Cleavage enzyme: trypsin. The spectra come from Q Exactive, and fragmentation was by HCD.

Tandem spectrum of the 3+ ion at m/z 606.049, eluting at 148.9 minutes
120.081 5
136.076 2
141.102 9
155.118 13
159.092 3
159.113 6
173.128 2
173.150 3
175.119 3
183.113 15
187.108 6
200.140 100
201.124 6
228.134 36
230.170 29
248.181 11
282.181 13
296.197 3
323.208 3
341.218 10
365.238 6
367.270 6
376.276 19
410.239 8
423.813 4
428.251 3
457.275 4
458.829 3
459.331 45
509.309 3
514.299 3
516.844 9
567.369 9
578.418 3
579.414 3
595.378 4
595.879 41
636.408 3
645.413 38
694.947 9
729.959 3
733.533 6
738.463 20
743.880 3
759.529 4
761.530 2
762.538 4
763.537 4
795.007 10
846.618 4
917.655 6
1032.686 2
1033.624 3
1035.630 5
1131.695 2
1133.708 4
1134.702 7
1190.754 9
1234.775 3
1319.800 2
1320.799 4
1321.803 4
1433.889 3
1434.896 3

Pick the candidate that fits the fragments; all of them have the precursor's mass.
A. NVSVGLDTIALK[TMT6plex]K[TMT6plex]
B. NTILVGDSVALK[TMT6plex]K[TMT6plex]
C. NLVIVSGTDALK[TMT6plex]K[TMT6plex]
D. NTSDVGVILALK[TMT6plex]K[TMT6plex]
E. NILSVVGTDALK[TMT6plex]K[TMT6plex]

Answer: E
Matched b and y ions by option: 7 for A, 7 for B, 15 for C, 7 for D and 19 for E.

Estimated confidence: 99%
Marked peaks:
  200.140 a2
  459.331 y4++
  595.879 y7++
  645.413 y8++
  228.134 b2
  230.170 tag ion
  738.463 y10++
  376.276 y1
  183.113 internal-LS-H2O
  795.007 y11++
  341.218 b3
  567.369 y6++
  1190.754 y7
  694.947 y9++
  516.844 y5++
  410.239 b4-H2O
  733.533 y2
  201.124 internal-LS
  159.113 internal-SV-CO
  187.108 internal-SV
  917.655 y4
  367.270 y2++
  423.813 y3++
  846.618 y3
  509.309 b5-H2O
  323.208 b3-H2O
  428.251 b4
  636.408 y8-H2O++
  1032.686 y5
  173.128 internal-LS-CO